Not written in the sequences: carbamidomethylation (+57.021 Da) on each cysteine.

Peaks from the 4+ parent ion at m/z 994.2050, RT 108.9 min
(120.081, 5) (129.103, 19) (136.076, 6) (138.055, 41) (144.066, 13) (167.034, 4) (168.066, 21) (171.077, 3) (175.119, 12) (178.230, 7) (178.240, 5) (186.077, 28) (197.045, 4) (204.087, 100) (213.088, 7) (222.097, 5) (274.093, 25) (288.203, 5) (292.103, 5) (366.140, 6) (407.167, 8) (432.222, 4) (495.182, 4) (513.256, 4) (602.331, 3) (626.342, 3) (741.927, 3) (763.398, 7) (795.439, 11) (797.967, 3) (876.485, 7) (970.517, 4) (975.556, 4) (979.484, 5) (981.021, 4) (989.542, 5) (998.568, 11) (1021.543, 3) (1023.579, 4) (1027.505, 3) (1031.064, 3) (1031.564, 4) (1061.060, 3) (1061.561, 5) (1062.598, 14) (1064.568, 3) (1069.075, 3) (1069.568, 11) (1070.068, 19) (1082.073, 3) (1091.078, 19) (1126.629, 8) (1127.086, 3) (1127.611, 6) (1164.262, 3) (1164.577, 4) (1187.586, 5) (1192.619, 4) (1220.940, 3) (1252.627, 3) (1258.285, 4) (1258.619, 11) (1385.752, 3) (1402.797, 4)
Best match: NSFN[Glycan:HexNAc6Hex3NeuAc1]ISNLLVLHLSHNR (high, 90%)
Chemical formula: C164H265N35O78 | Theoretical neutral mass: 3972.7846 Da | Error: +1.6 ppm | Bond coverage: 7 of 16 | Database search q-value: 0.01 | Order not fixed by the main ion series: N1-I5, S6-L9, S14-N16
Labelled peaks:
(120.081, 5)(Imm-F) (129.103, 19)(n/a) (136.076, 6)(n/a) (138.055, 41)(oxonium HexNAc fragment) (144.066, 13)(oxonium HexNAc fragment) (167.034, 4)(n/a) (168.066, 21)(oxonium HexNAc-2H2O) (171.077, 3)(n/a) (175.119, 12)(y1) (178.230, 7)(n/a) (178.240, 5)(n/a) (186.077, 28)(oxonium HexNAc-H2O) (197.045, 4)(n/a) (204.087, 100)(oxonium HexNAc) (213.088, 7)(n/a) (222.097, 5)(n/a) (274.093, 25)(oxonium NeuAc-H2O) (288.203, 5)(n/a) (292.103, 5)(oxonium NeuAc) (366.140, 6)(oxonium HexHexNAc) (407.167, 8)(n/a) (432.222, 4)(n/a) (495.182, 4)(n/a) (513.256, 4)(y4) (602.331, 3)(n/a) (626.342, 3)(y5) (741.927, 3)(n/a) (763.398, 7)(y6) (795.439, 11)(n/a) (797.967, 3)(n/a) (876.485, 7)(y7) (970.517, 4)(n/a) (975.556, 4)(y8) (979.484, 5)(n/a) (981.021, 4)(n/a) (989.542, 5)(Y0(2+)) (998.568, 11)(n/a) (1021.543, 3)(n/a) (1023.579, 4)(n/a) (1027.505, 3)(n/a) (1031.064, 3)(n/a) (1031.564, 4)(n/a) (1061.060, 3)(n/a) (1061.561, 5)(n/a) (1062.598, 14)(n/a) (1064.568, 3)(n/a) (1069.075, 3)(n/a) (1069.568, 11)(n/a) (1070.068, 19)(n/a) (1082.073, 3)(n/a) (1091.078, 19)(Y1(2+)) (1126.629, 8)(n/a) (1127.086, 3)(n/a) (1127.611, 6)(n/a) (1164.262, 3)(n/a) (1164.577, 4)(n/a) (1187.586, 5)(n/a) (1192.619, 4)(Y2(2+)) (1220.940, 3)(n/a) (1252.627, 3)(n/a) (1258.285, 4)(n/a) (1258.619, 11)(n/a) (1385.752, 3)(n/a) (1402.797, 4)(y12)

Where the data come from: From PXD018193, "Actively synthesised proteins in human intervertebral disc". Organism: Homo sapiens. Sample details: material: nucleus pulposus; treatment: ex vivo explant culture with heavy arginine and lysine in hypoxia (1% oxygen); time: 7 days; medium: arginine- and lysine-free alpha-MEM with 10% dialysed FBS, Arg6 and Lys4. Proteins were cut into peptides with trypsin. For these measurements the instrument was Orbitrap Fusion Lumos and fragmentation was done by HCD.